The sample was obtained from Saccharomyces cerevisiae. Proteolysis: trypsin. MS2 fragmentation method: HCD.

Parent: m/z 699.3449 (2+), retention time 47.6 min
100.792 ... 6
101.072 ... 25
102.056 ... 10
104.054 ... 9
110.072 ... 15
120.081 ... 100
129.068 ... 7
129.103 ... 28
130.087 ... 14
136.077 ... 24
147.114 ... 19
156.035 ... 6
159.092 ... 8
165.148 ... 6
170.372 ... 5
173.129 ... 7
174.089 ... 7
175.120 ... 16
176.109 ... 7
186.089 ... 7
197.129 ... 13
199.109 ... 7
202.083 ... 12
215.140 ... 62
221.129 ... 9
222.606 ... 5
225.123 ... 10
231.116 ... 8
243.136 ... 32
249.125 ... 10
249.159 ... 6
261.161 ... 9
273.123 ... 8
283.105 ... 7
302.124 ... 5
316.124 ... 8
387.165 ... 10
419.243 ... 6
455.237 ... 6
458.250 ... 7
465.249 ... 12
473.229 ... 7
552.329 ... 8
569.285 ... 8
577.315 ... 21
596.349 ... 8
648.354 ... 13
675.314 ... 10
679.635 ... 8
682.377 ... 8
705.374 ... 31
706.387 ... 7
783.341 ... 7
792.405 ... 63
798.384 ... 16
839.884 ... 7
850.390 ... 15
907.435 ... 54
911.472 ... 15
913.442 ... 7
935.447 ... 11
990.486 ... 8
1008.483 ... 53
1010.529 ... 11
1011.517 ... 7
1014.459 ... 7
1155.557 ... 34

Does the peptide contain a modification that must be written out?
Nope.

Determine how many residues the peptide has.
13 residues long.

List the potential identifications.
  ELFTDSGAGTMIR	0.99

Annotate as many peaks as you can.
* 101.072 = internal-GA-28
* 102.056 = a1
* 104.054 = immonium M
* 120.081 = immonium F
* 129.068 = internal-GA
* 175.120 = y1
* 186.089 = internal-GAG
* 215.140 = a2
* 221.129 = internal-FT-28
* 225.123 = b2-18
* 231.116 = internal-FT-18
* 243.136 = b2
* 249.125 = internal-FT
* 261.161 = internal-LF
* 273.123 = internal-SGAG
* 419.243 = y3
* 577.315 = y5
* 648.354 = y6
* 705.374 = y7
* 792.405 = y8
* 907.435 = y9
* 1008.483 = y10
* 1155.557 = y11
Probable co-eluting peptide: NSNAVIFGEGFNK [z=2] - y1 147.114, b2 202.083, b3 316.124, b4 387.165, y4 465.249, y7 798.384, y8 911.472